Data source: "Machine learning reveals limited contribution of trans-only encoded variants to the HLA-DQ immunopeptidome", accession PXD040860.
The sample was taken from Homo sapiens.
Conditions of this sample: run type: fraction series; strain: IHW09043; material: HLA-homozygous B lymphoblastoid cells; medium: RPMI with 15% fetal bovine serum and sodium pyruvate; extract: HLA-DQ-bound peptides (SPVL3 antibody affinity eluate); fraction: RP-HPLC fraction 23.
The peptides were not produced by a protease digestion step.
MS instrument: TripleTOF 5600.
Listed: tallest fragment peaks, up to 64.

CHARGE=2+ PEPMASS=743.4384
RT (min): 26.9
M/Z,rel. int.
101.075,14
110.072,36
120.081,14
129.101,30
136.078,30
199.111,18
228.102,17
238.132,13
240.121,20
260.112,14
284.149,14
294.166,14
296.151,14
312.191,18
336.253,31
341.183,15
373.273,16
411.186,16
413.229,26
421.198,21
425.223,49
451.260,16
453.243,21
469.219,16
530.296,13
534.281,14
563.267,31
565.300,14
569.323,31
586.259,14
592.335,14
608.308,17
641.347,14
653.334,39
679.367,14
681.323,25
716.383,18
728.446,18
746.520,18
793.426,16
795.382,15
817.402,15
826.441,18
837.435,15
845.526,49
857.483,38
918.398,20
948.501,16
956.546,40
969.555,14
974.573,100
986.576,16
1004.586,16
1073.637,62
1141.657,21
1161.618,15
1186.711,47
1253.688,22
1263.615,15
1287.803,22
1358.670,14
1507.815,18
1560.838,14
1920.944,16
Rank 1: TPTLVEVSRSLGKV, probability 90%
Modified residues: none | Chemical formula: C65H116N18O21 | Calculated monoisotopic mass: 1484.8562 Da | Explained intensity: 30% | Backbone bonds with an ion: 6 of 13 | Measured neutral mass: 1484.862 Da
Fragment matches: 199.111 [b2]; 312.191 [int PTL]; 413.229 [b4]; 592.335 [b11++]; 641.347 [b6]; 728.446 [y7-H2O]; 845.526 [y8]; 956.546 [y9-H2O]; 974.573 [y9]; 1073.637 [y10]; 1186.711 [y11]; 1287.803 [y12]